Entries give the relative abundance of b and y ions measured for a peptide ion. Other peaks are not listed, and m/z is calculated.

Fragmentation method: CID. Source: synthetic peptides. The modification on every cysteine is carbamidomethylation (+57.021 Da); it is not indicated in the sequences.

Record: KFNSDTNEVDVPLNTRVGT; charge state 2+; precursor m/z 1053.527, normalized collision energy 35
390.214|0.005 "b3"
432.257|0.014 "y4"
477.246|0.005 "b4"
518.241|0.001 "b9++"
533.304|0.026 "y5"
536.293|0.001 "y10++"
592.273|0.071 "b5"
625.288|0.002 "b11++"
647.347|0.051 "y6"
650.349|0.001 "y12++"
693.320|0.012 "b6"
707.370|0.002 "y13++"
730.357|0.001 "b13++"
760.431|0.029 "y7"
787.378|0.002 "b14++"
807.363|0.018 "b7"
815.408|0.003 "y15++"
837.902|0.006 "b15++"
857.484|1.000 "y8"
915.945|0.044 "y17++"
915.953|0.044 "b16++"
936.406|0.049 "b8"
956.552|0.558 "y9"
965.487|0.058 "b17++"
989.479|0.019 "y18++"
993.998|0.036 "b18++"
1035.474|0.079 "b9"
1071.579|0.160 "y10"
1150.501|0.354 "b10"
1170.648|0.106 "y11"
1249.570|0.360 "b11"
1299.690|0.034 "y12"
1346.622|0.005 "b12"
1413.733|0.038 "y13"
1459.706|0.020 "b13"
1514.781|0.109 "y14"
1573.749|0.011 "b14"
1629.808|0.016 "y15"
1674.797|0.006 "b15"
1716.840|0.017 "y16"
1830.883|0.015 "y17"
1830.898|0.015 "b16"
1977.951|0.007 "y18"

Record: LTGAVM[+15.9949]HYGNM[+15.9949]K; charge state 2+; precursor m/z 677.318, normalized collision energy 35
215.139|0.037 "b2"
272.160|0.025 "b3"
294.148|0.044 "y2"
343.198|0.102 "b4"
383.171|0.004 "y6++"
408.191|0.061 "y3"
442.266|0.159 "b5"
445.215|0.004 "b8++"
456.689|0.059 "y7++"
465.213|0.337 "y4"
506.223|0.189 "y8++"
530.748|0.019 "b10++"
541.742|0.146 "y9++"
570.252|1.000 "y10++"
589.301|0.312 "b6"
604.265|0.123 "b11++"
620.776|0.454 "y11++"
628.276|0.450 "y5"
726.360|0.195 "b7"
765.335|0.354 "y6"
889.424|0.249 "b8"
912.370|0.445 "y7"
946.445|0.072 "b9"
1011.439|0.203 "y8"
1060.488|0.084 "b10"
1082.476|0.018 "y9"
1139.497|0.127 "y10"
1207.523|0.081 "b11"
1240.545|0.006 "y11"

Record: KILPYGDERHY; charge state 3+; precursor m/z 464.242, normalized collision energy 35
178.139|0.001 "b3++"
182.081|0.121 "y1"
238.124|0.064 "y3++"
242.186|0.014 "b2"
302.646|0.778 "y4++"
308.197|0.002 "b5++"
319.140|0.019 "y2"
355.270|0.044 "b3"
360.159|0.049 "y5++"
388.670|0.061 "y6++"
458.742|0.524 "b8++"
470.201|0.020 "y7++"
475.241|0.025 "y3"
518.728|0.668 "y8++"
536.793|0.014 "b9++"
575.270|1.000 "y9++"
604.284|0.044 "y4"
605.322|0.159 "b10++"
615.386|0.016 "b5"
631.812|0.373 "y10++"
672.408|0.006 "b6"
719.311|0.027 "y5"
776.332|0.059 "y6"
787.435|0.149 "b7"
916.477|0.010 "b8"
939.396|0.015 "y7"
1036.448|0.030 "y8"
1072.579|0.001 "b9"
1149.532|0.001 "y9"

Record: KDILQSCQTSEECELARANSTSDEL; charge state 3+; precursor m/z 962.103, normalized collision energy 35
343.198|0.002 "b6++"
357.213|0.013 "b3"
376.171|0.025 "y3"
423.213|0.003 "b7++"
463.203|0.056 "y4"
470.297|0.027 "b4"
487.242|0.005 "b8++"
532.254|0.002 "y10++"
537.766|0.004 "b9++"
564.251|0.093 "y5"
581.282|0.023 "b10++"
598.356|0.053 "b5"
645.803|0.005 "b11++"
651.283|0.109 "y6"
653.318|0.015 "y12++"
685.388|0.017 "b6"
710.325|0.021 "b12++"
733.333|0.016 "y13++"
765.326|0.100 "y7"
790.340|0.016 "b13++"
797.854|0.020 "y14++"
836.363|0.110 "y8"
845.419|0.029 "b7"
854.861|0.064 "b14++"
862.376|0.033 "y15++"
905.892|0.014 "y16++"
911.403|0.108 "b15++"
946.922|0.146 "b16++"
956.415|0.001 "y17++"
973.477|0.015 "b8"
992.464|0.132 "y9"
1020.445|0.014 "y18++"
1024.972|0.632 "b17++"
1060.491|0.693 "b18++"
1063.501|0.089 "y10"
1074.525|0.027 "b9"
1100.460|0.010 "y19++"
1117.512|1.000 "b19++"
1143.976|0.046 "y20++"
1161.028|0.566 "b20++"
1161.557|0.566 "b10"
1176.585|0.030 "y11"
1208.005|0.010 "y21++"
1211.552|0.590 "b21++"
1255.068|0.239 "b22++"
1264.547|0.019 "y22++"
1290.599|0.013 "b11"
1305.628|0.028 "y12"
1312.582|0.239 "b23++"
1321.089|0.005 "y23++"
1377.103|0.101 "b24++"
1378.603|0.094 "y24++"
1419.642|0.011 "b12"
1465.659|0.010 "y13"
1579.673|0.004 "b13"
1594.701|0.002 "y14"
1708.715|0.002 "b14"
1723.744|0.001 "y15"
1810.776|0.002 "y16"
1821.799|0.001 "b15"
1892.836|0.001 "b16"

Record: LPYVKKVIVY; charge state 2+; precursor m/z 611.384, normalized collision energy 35
182.081|0.031 "y1"
211.144|0.051 "b2"
281.150|0.105 "y2"
301.189|0.001 "b5++"
311.202|0.003 "y5++"
365.237|0.001 "b6++"
374.207|0.063 "b3"
375.250|0.010 "y6++"
394.234|0.006 "y3"
414.771|0.049 "b7++"
424.784|0.012 "y7++"
471.313|0.066 "b8++"
473.276|0.078 "b4"
493.302|0.003 "y4"
506.315|0.465 "y8++"
520.847|1.000 "b9++"
554.842|0.734 "y9++"
621.397|0.045 "y5"
729.466|0.029 "b6"
749.492|0.139 "y6"
828.534|0.076 "b7"
848.560|0.095 "y7"
941.618|0.205 "b8"
1011.624|0.120 "y8"
1040.687|0.054 "b9"
1108.677|0.008 "y9"

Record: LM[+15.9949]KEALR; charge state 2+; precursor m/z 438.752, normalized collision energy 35
175.119|0.065 "y1"
261.127|0.157 "b2"
288.203|0.029 "y2"
295.154|0.001 "b5++"
308.692|0.072 "y5++"
351.696|0.008 "b6++"
359.240|0.145 "y3"
382.210|0.429 "y6++"
389.222|0.180 "b3"
488.283|0.348 "y4"
518.264|0.063 "b4"
589.301|0.014 "b5"
616.378|1.000 "y5"
702.385|0.044 "b6"
763.413|0.018 "y6"